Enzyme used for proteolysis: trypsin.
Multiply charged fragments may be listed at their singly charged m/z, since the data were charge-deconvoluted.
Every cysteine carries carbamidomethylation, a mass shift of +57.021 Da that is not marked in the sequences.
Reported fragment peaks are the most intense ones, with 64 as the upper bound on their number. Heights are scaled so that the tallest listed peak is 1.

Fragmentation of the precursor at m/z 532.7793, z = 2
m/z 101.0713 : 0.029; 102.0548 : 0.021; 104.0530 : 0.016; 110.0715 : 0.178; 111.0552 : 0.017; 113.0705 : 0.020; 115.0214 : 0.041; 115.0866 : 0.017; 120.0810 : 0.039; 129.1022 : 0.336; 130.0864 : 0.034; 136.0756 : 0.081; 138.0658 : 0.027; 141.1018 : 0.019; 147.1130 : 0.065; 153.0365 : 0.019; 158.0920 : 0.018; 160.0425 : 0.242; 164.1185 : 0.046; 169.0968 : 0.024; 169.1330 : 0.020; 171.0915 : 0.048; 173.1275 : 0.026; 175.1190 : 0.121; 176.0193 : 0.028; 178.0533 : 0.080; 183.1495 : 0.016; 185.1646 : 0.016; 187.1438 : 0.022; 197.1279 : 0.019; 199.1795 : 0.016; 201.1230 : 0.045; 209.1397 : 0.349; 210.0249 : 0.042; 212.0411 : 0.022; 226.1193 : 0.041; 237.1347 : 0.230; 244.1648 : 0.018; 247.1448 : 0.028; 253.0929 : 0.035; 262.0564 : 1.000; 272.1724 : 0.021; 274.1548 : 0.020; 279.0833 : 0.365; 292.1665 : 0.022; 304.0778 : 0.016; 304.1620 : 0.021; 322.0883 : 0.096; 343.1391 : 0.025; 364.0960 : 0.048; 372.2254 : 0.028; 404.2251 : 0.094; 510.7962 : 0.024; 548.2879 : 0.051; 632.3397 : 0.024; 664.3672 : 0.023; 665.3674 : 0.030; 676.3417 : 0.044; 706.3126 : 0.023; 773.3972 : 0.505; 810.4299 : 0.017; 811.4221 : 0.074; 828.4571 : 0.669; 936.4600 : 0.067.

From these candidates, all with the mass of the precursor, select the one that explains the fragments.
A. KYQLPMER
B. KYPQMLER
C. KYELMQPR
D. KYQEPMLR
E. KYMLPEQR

B - KYPQMLER. The matched b and y ions number 5 for A, 7 for B, 5 for C, 4 for D and 4 for E.

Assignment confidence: near certain, 99%
Assigned peaks:
ion	m/z
imm. Q	101.0713
imm. E	102.0548
imm. M	104.0530
imm. Y	136.0756
y1-17	158.0920
y1	175.1190
b2-18	274.1548
b2	292.1665
y2	304.1620
y4	548.2879
y5	676.3417
y6	773.3972
y7	936.4600